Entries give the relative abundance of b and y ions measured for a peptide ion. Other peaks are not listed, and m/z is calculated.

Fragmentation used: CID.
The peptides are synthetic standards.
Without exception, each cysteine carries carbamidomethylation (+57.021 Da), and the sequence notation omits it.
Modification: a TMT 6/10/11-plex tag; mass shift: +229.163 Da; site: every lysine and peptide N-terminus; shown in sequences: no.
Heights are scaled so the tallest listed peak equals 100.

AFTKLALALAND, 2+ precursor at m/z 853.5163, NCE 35
1458.945 : 2 = b10+, 1405.825 : 3 = y11+, 1387.908 : 3 = b9+, 1274.824 : 8 = b8+, 1258.757 : 2 = y10+, 1203.786 : 11 = b7+,
1157.709 : 1 = y9+, 1090.703 : 11 = b6+, 1019.665 : 7 = b5+, 906.581 : 4 = b4+, 786.997 : 59 = b11++, 729.976 : 89 = b10++,
694.458 : 80 = b9++, 637.915 : 100 = b8++, 616.330 : 2 = y6+, 602.397 : 44 = b7++, 549.323 : 2 = b3+, 545.855 : 30 = b6++,
448.276 : 2 = b2+, 432.209 : 1 = y4+, 301.207 : 2 = b1+

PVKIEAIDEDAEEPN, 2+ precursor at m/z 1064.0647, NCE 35
1898.016 : 1 = b13+, 1324.824 : 3 = b8+, 1209.797 : 4 = b7+, 1096.713 : 2 = b6+, 1025.676 : 4 = b5+, 949.512 : 100 = b13++,
896.633 : 2 = b4+, 820.469 : 11 = b11++, 784.950 : 38 = b10++, 783.549 : 2 = b3+, 727.437 : 6 = b9++, 662.916 : 19 = b8++,
605.402 : 4 = b7++

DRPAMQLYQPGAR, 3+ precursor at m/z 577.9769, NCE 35
1332.693 : 3 = b9+, 1231.625 : 6 = y11+, 1204.635 : 3 = b8+, 1063.535 : 3 = y9+, 1041.571 : 4 = b7+, 932.495 : 7 = y8+,
928.487 : 4 = b6+, 804.436 : 21 = y7+, 800.429 : 4 = b5+, 779.406 : 40 = b12++, 743.887 : 78 = b11++, 715.377 : 6 = b10++,
694.367 : 29 = y12++, 691.352 : 41 = y6+, 669.388 : 15 = b4+, 666.850 : 100 = b9++, 616.316 : 15 = y11++, 602.821 : 24 = b8++,
598.351 : 7 = b3+, 567.790 : 16 = y10++, 532.271 : 13 = y9++, 528.289 : 16 = y5+, 521.289 : 35 = b7++, 501.298 : 9 = b2+,
466.751 : 4 = y8++, 464.747 : 31 = b6++, 402.722 : 4 = y7++, 400.230 : 50 = y4+, 346.180 : 3 = y6++, 345.197 : 15 = b1+,
303.178 : 3 = y3+, 299.679 : 3 = b3++, 251.153 : 4 = b2++, 246.156 : 1 = y2+, 175.119 : 6 = y1+

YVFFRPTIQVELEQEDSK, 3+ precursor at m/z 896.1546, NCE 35
1852.021 : 2 = b13+, 1744.917 : 2 = y13+, 1722.978 : 2 = b12+, 1609.894 : 4 = b11+, 1480.851 : 3 = b10+, 1433.732 : 2 = y10+,
1381.783 : 4 = b9+, 1305.674 : 6 = y9+, 1253.724 : 3 = b8+, 1206.605 : 7 = y8+, 1156.094 : 8 = b17++, 1147.615 : 25 = y17++,
1140.640 : 1 = b7+, 1112.578 : 100 = b16++, 1098.081 : 20 = y16++, 1077.562 : 21 = y7+, 1055.065 : 26 = b15++, 1024.547 : 8 = y15++,
990.543 : 22 = b14++, 964.478 : 15 = y6+, 951.013 : 4 = y14++, 942.540 : 8 = b5+, 926.514 : 45 = b13++, 872.962 : 6 = y13++,
861.993 : 42 = b12++, 835.436 : 19 = y5+, 824.436 : 2 = y12++, 805.451 : 68 = b11++, 786.439 : 6 = b4+, 773.912 : 4 = y11++,
740.929 : 12 = b10++, 717.370 : 3 = y10++, 707.377 : 16 = y4+, 691.395 : 21 = b9++, 653.340 : 2 = y9++, 639.370 : 9 = b3+,
627.366 : 2 = b8++, 603.806 : 1 = y8++, 578.335 : 16 = y3+, 570.824 : 3 = b7++, 539.285 : 2 = y7++, 520.300 : 1 = b6++,
492.302 : 9 = b2+, 471.774 : 6 = b5++, 463.308 : 50 = y2+, 393.234 : 8 = b1+, 376.276 : 12 = y1+

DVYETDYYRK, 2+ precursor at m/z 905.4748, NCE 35
1465.752 : 15 = y9+, 1434.674 : 10 = b9+, 1366.684 : 14 = y8+, 1278.573 : 2 = b8+, 1203.621 : 8 = y7+, 1115.509 : 4 = b7+,
1074.578 : 17 = y6+, 973.530 : 5 = y5+, 952.446 : 65 = b6+, 858.503 : 58 = y4+, 837.419 : 5 = b5+, 736.371 : 15 = b4+,
733.380 : 100 = y9++, 717.841 : 13 = b9++, 695.440 : 4 = y3+, 683.846 : 2 = y8++, 607.329 : 9 = b3+, 537.793 : 7 = y6++,
444.266 : 10 = b2+, 376.276 : 12 = y1+, 345.197 : 12 = b1+